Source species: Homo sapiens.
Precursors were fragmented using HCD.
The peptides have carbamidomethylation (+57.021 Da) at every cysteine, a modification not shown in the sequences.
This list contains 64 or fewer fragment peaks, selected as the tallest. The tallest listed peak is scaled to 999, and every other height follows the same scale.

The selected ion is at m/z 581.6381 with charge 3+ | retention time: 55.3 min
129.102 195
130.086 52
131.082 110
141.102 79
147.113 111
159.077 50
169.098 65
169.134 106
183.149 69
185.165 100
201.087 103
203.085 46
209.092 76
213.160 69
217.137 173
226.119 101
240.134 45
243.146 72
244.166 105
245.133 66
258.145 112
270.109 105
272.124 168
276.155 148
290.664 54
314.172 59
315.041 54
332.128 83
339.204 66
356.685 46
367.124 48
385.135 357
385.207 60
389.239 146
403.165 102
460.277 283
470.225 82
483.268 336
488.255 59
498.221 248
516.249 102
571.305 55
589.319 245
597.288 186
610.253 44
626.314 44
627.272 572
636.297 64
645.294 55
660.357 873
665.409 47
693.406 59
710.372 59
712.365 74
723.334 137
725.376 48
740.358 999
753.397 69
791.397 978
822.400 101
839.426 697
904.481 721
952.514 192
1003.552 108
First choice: NKPGDDIVLMAQ[Deamidated]ALEK
Certainty: near certain
Modified residues: deamidation on Q12 | Chemical formula: C75H127N19O26S | Mass error: +0.2 ppm | Source protein: Bromodomain testis-specific protein (BRDT, Q58F21) | Order taken from the database: N1-K2, P3-D6
Peak assignments:
- 147.113: y1
- 276.155: y2
- 389.239: y3
- 460.277: y4
- 589.319: y5
- 660.357: y6
- 791.397: y7
- 904.481: y8
- 1003.552: y9
- 243.146: b2
- 627.272: b6
- 740.358: b7
- 839.426: b8
- 952.514: b9
- 129.102: y1-H2O
- 130.086: y1-NH3
- 258.145: y2-H2O
- 571.305: y5-H2O
- 226.119: b2-NH3
- 610.253: b6-NH3
- 723.334: b7-NH3
- 822.400: b8-NH3
- 725.376: b14-H2O^2
- 712.365: a7
- 185.165: internal IV-CO
- 201.087: internal AQ[Deamidated]
- 203.085: internal MA
- 213.160: internal IV
- 217.137: internal LM-CO
- 245.133: internal LM
- 270.109: internal PGD
- 272.124: internal AQ[Deamidated]A
- 314.172: internal Q[Deamidated]AL
- 332.128: internal MAQ[Deamidated]
- 385.135: internal PGDD
- 385.207: internal AQ[Deamidated]AL
- 403.165: internal MAQ[Deamidated]A
- 498.221: internal PGDDI
- 597.288: internal PGDDIV